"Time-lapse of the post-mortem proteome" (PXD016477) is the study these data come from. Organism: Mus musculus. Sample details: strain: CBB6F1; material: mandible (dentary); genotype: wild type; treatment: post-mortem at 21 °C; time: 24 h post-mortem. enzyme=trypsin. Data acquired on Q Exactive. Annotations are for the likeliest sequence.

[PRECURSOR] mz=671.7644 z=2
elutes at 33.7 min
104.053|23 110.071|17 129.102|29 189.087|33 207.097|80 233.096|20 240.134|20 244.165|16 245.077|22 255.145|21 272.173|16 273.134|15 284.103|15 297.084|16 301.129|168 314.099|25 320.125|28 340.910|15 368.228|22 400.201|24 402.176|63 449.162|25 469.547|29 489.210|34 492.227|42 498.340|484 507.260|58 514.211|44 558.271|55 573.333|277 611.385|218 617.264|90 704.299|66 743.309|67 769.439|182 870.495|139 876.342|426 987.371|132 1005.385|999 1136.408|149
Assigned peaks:
207.097: y2 +TS
301.129: b2 +YH
402.176: b3 +T
489.210: b4 +S
617.264: b5 +Q
704.299: b6 +S
876.342: b8 +GD
1005.385: b9 +E
189.087: y2-H2O
320.125: y3-H2O
743.309: b7-H2O
987.371: b9-H2O
273.134: a2
233.096: internal MT
245.077: internal DE
104.053: imm. M
110.071: imm. H
Putative IDs:
#1 YHTSQSGDEMTS	firm, 99%
Mods: none
Theoretical neutral mass: 1341.5143 Da
Protein's organism: Mus musculus
Neutral mass: 1341.514 Da
Cleavage: one end was not made by the enzyme